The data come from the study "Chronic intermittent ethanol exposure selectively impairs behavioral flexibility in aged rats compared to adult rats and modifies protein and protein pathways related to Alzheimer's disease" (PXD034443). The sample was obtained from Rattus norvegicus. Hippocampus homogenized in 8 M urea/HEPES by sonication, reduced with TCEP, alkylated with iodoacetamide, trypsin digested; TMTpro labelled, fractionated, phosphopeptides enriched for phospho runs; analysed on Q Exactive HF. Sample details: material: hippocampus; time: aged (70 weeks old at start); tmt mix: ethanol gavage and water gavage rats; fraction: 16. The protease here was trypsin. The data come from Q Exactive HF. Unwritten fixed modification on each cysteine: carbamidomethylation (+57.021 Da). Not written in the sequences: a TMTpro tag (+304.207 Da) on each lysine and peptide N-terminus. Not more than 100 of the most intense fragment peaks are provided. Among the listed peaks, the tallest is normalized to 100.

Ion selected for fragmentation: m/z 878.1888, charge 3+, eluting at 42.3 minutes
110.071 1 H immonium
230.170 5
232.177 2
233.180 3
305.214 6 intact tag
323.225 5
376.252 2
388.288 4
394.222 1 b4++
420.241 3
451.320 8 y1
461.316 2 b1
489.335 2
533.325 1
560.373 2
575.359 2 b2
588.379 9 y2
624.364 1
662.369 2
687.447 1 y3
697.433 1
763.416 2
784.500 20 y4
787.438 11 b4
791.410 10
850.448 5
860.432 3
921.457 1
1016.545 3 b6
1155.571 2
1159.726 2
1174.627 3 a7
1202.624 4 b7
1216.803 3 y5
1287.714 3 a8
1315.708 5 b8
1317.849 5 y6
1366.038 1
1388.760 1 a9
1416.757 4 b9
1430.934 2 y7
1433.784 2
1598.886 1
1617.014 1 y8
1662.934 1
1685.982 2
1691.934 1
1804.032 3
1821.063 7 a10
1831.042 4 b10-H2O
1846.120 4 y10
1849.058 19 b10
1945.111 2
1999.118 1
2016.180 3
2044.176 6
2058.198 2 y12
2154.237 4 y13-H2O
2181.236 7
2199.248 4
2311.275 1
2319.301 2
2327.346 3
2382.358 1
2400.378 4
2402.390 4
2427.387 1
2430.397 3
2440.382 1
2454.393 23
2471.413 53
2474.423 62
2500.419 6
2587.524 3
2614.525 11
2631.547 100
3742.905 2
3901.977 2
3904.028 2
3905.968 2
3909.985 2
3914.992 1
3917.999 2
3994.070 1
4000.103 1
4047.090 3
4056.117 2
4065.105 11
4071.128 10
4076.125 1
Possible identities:
1) RNPDTQWITKPVHK	0.99
Calculated monoisotopic mass: 2631.5431 Da
Precursor mass error: +0.6 ppm
Explained intensity: 25%
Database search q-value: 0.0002
Precursor neutral mass: 2631.545 Da
Residues the ladder does not order: P3-D4, T5-Q6